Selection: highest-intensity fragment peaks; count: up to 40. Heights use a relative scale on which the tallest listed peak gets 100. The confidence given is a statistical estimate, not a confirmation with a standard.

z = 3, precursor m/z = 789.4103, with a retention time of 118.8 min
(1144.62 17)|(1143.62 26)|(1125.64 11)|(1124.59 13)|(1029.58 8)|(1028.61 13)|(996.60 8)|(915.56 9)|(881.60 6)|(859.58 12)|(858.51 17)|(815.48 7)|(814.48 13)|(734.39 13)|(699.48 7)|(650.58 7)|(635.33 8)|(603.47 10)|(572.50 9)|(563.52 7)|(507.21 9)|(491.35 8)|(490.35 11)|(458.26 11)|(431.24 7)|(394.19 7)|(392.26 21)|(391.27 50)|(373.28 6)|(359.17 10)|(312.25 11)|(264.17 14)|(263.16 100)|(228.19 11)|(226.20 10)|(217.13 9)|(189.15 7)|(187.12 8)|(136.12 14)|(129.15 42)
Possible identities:
1. DTLTDKIAGLDVGADDYLVKPF [99%]
Chemical formula: C107H168N24O36
Monoisotopic mass: 2365.2053 Da
Precursor error: +1.6 ppm
Backbone bonds with an ion: 15 of 21
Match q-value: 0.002
Peptide ends: one end was not made by the enzyme
Residues the ladder does not order: D1-T2, L3-T4, D5-I7, D16-Y17, P21-F22
Fragment annotation:
(1144.62 17) (b11 isotope)|(1143.62 26) (b11)|(1125.64 11) (?)|(1124.59 13) (y10)|(1029.58 8) (b10 isotope)|(1028.61 13) (b10)|(996.60 8) (y8)|(915.56 9) (b9)|(881.60 6) (y7)|(859.58 12) (b8 isotope)|(858.51 17) (b8)|(815.48 7) (?)|(814.48 13) (?)|(734.39 13) (b15-H2O(2+) or b21(3+))|(699.48 7) (?)|(650.58 7) (b13(2+))|(635.33 8) (?)|(603.47 10) (y5)|(572.50 9) (b11(2+))|(563.52 7) (b11-H2O(2+))|(507.21 9) (?)|(491.35 8) (?)|(490.35 11) (y4)|(458.26 11) (b9(2+))|(431.24 7) (b4)|(394.19 7) (b7(2+))|(392.26 21) (?)|(391.27 50) (y3)|(373.28 6) (y3-H2O)|(359.17 10) (?)|(312.25 11) (b3-H2O)|(264.17 14) (?)|(263.16 100) (y2)|(228.19 11) (?)|(226.20 10) (?)|(217.13 9) (b2)|(189.15 7) (a2)|(187.12 8) (?)|(136.12 14) (imm. Y)|(129.15 42) (?)

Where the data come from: Cleaved with trypsin. The measurements used Orbitrap Fusion as the mass spectrometer and HCD for fragmentation. Fragment masses are of low resolution, good to about 0.5 m/z.